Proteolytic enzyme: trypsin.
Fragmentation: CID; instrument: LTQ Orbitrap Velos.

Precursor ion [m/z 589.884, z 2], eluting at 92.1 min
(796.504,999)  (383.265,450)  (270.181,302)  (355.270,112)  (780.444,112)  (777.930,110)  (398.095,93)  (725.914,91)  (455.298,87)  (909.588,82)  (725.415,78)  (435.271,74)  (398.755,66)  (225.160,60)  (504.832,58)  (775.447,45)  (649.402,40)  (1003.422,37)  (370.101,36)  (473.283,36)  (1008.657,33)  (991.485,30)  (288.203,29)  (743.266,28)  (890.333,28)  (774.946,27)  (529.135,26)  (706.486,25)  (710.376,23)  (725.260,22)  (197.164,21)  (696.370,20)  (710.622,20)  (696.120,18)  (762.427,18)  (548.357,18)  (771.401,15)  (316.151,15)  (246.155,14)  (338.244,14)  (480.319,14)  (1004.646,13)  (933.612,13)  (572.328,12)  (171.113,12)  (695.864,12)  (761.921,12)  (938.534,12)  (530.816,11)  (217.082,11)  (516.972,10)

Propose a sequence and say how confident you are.
GIVIPIINLAR - almost certain, 99%

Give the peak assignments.
mz,ion
171.11,b2
246.16,y2
270.18,b3
355.27,a4
383.27,b4
398.76,y7++
455.30,y8++
473.28,y4
480.32,b5
504.83,y9++
706.49,b7
796.50,y7
909.59,y8
933.61,b9
1004.65,b10
1008.66,y9

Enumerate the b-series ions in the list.
b2, b3, b4, b5, b7, b9 and b10.

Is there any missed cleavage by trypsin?
Missed cleavages: none.